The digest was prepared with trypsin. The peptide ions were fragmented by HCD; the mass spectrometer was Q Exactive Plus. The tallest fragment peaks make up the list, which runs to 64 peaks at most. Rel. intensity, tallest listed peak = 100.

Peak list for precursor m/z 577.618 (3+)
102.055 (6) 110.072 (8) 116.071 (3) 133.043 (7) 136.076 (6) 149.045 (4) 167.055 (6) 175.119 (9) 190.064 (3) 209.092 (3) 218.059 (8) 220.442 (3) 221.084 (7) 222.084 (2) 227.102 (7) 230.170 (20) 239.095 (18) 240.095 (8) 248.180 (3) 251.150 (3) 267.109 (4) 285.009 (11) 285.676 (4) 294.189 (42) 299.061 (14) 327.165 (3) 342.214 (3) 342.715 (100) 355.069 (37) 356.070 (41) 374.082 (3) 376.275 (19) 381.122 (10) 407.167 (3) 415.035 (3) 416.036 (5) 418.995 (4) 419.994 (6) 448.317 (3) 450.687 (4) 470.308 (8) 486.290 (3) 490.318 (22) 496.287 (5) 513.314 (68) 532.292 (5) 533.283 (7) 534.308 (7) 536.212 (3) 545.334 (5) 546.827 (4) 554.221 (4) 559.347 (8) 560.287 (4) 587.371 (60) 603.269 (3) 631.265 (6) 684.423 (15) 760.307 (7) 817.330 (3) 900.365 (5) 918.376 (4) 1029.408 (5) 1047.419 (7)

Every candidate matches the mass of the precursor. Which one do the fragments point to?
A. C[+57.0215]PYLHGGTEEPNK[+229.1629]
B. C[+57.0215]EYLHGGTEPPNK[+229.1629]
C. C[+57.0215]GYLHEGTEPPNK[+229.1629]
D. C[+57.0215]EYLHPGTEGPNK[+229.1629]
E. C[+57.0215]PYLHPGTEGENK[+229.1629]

Candidate C.

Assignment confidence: 99%
Marked peaks: [(102.06, "immonium E"), (110.07, "immonium H"), (133.04, "a1"), (136.08, "immonium Y"), (190.06, "a2"), (209.09, "internal EP-H2O"), (218.06, "b2"), (227.10, "internal EP"), (230.17, "whole tag"), (251.15, "internal LH"), (267.11, "internal HE"), (285.68, "y3-NH3++"), (294.19, "y3++"), (342.72, "y4++"), (376.28, "y1"), (381.12, "b3"), (450.69, "b8-H2O++"), (490.32, "y2"), (587.37, "y3"), (603.27, "a5"), (631.27, "b5"), (684.42, "y4"), (760.31, "b6"), (817.33, "b7"), (900.37, "b8-H2O"), (918.38, "b8"), (1029.41, "b9-H2O"), (1047.42, "b9")]